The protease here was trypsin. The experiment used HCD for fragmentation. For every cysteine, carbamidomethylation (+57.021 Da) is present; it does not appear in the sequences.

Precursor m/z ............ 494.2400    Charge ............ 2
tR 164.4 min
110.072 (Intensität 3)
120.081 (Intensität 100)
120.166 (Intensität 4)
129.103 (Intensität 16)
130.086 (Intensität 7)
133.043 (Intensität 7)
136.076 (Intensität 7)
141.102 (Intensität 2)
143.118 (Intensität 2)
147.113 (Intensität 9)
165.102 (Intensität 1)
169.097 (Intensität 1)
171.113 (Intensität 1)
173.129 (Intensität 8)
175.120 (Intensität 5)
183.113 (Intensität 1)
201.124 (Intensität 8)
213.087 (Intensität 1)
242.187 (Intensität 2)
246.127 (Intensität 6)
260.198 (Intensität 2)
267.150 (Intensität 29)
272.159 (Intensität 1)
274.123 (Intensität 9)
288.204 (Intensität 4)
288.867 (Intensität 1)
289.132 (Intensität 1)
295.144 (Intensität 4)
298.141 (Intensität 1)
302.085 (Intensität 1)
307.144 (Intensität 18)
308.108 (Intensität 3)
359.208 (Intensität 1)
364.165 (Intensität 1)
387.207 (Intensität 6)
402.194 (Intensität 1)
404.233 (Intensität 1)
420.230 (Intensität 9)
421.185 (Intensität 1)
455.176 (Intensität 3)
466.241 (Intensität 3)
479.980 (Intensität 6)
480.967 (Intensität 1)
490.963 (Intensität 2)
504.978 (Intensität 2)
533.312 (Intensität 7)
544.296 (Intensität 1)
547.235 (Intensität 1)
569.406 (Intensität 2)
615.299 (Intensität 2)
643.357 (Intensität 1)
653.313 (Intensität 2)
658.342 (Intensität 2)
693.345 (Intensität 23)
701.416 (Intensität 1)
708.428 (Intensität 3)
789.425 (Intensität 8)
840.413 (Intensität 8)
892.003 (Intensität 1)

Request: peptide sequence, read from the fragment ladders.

Precursor: m/z 494.2400; charge: 2+; neutral mass: 986.465 Da.

y ladder, read from the C-terminal end, beginning with water plus a proton (19.018):
y1 147.113: +128.095 = K
y2 307.144: +160.031 = C(+57.02)
y3 420.230: +113.086 = L/I
y4 533.312: +113.082 = L/I
y5 693.345: +160.033 = C(+57.02)
y6 840.413: +147.068 = F
The whole peptide (MH+) lies 147.06 above the last y ion, matching F

b ladder, read from the N-terminal end, beginning with a proton (1.007):
b2 295.144: +294.137 = a gap consistent with F + F
b3 455.176: +160.032 = C(+57.02)

The matched peptide is FFCLLCK, calculated mass 986.472 Da. Telling L from I takes more than these masses.

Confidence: 0.90
Peak annotations:
imm F 120.081
a2 267.150
y5 693.345
y2 307.144
y1-H2O 129.103
internal-CL 274.123
y3 420.230
y1 147.113
y6 840.413
y4 533.312
y1-NH3 130.086
imm C(cam) 133.043
internal-CLL 387.207
internal-CL-CO 246.127
b2 295.144
b3 455.176
internal-FC 308.108
y2-H2O 289.132
internal-CLLC 547.235